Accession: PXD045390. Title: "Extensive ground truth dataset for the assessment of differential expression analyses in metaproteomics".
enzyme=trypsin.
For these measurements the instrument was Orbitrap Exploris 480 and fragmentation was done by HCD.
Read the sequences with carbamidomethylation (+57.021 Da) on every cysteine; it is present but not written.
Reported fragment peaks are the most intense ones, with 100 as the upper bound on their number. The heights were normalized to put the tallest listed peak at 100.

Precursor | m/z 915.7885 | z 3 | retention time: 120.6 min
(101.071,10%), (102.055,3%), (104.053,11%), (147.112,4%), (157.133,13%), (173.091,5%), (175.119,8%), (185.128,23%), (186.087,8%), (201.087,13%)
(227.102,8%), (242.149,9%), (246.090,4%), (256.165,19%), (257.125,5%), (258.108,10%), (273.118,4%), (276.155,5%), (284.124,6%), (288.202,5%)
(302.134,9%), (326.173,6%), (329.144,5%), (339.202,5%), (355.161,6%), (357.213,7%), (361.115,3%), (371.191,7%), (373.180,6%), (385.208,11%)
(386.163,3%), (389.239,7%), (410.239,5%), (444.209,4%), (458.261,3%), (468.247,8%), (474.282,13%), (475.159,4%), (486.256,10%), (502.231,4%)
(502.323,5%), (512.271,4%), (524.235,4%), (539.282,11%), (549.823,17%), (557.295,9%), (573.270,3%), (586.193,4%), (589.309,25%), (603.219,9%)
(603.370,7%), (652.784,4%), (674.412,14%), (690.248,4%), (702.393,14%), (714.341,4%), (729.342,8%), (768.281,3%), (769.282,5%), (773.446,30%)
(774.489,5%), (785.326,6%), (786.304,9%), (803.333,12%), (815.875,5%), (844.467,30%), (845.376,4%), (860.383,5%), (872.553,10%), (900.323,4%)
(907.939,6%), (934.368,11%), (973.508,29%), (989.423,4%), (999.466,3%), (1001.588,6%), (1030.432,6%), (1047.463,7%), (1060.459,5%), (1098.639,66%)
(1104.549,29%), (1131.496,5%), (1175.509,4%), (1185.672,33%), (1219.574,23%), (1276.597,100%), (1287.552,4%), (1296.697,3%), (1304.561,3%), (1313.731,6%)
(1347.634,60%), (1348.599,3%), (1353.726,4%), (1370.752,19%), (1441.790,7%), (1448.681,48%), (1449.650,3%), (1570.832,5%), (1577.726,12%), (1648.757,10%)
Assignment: MNDNQSLMLQEAGQSPEVVATLLEK (99%)
Modified residues: none
Molecular formula: C115H193N31O42S2
Mass error: +2.8 ppm
Share of listed intensity explained: 33%
Bonds covered: 21 of 24
Residues whose order the peaks leave open: M1-N2, E17-V19
Assigned peaks: {"y1": 147.112, "y2": 276.155, "y3": 389.239, "y4": 502.323, "y5": 603.370, "y6": 674.412, "y9": 1001.588, "y10": 1098.639, "y10++": 549.823, "y11": 1185.672, "y12": 1313.731, "y13": 1370.752, "y14": 1441.790, "y15": 1570.832, "b2": 246.090, "b3": 361.115, "b4": 475.159, "b5": 603.219, "b6": 690.248, "b7": 803.333, "b8": 934.368, "b9": 1047.463, "b10": 1175.509, "b11": 1304.561, "y12-NH3": 1296.697, "y13-NH3": 1353.726, "b5-NH3": 586.193, "b7-H2O": 785.326, "b7-NH3": 786.304, "b9-NH3": 1030.432, "AGQ internal": 257.125, "EAG internal": 258.108, "GQS internal": 273.118, "PEV internal": 326.173, "QEA internal": 329.144, "LQE internal": 371.191, "MLQE internal": 502.231, "Q immonium": 101.071, "E immonium": 102.055, "M immonium": 104.053}